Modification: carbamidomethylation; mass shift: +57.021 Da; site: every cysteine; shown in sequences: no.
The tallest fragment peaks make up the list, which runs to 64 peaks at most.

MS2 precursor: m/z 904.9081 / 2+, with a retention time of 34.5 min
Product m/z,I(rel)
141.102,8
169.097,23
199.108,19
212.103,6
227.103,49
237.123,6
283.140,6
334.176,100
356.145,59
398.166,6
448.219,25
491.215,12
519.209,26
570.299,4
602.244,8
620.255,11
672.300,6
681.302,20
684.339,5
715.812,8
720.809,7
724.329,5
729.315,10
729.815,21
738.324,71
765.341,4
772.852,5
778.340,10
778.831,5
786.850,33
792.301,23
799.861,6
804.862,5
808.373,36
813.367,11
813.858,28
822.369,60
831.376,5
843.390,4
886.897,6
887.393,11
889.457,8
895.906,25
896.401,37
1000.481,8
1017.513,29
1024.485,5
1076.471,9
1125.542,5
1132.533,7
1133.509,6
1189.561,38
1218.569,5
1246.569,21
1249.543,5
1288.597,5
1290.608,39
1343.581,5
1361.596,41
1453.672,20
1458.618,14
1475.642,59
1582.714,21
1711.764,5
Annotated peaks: 237.12 = y_2 | 334.18 = y_3 | 448.22 = y_4 | 889.46 = y_8 | 1017.51 = y_9 | 1132.53 = y_10 | 1189.56 = y_11 | 1290.61 = y_12 | 1453.67 = y_13 | 1582.71 = y_14 | 1711.76 = y_15 | 227.10 = b_2 | 356.15 = b_3 | 519.21 = b_4 | 620.26 = b_5 | 792.30 = b_7 | 1076.47 = b_9 | 1246.57 = b_11 | 1361.60 = b_12 | 681.30 = b_12++ | 1475.64 = b_13 | 738.32 = b_13++ | 786.85 = b_14++ | 822.37 = b_15++ | 1000.48 = y_9-NH3 | 602.24 = b_5-H2O | 1343.58 = b_12-H2O | 672.30 = b_12-H2O++ | 1458.62 = b_13-NH3 | 729.32 = b_13-H2O++ | 729.82 = b_13-NH3++ | 778.34 = b_14-NH3++ | 813.37 = b_15-H2O++ | 813.86 = b_15-NH3++ | 199.11 = a_2 | 491.22 = a_4 | 1218.57 = a_11 | 895.91 = p-H2O++ | 896.40 = p-NH3++ | 141.10 = int(PA-CO) | 169.10 = int(PA) | 212.10 = int(NP) | 283.14 = int(NPA) | 398.17 = int(DNPA)
Match: PEEYTGDQRGIDNPAF
Match confidence: 99%
Lower-ranked matches: -
PTMs: none
Calculated monoisotopic mass: 1807.8013 Da
Precursor mass error: +0.2 ppm
Explained intensity: 88%
Precursor neutral mass: 1807.802 Da

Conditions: Recorded for this sample: run type: standard. Fragmentation mode: HCD. The sample consists of synthetic peptides.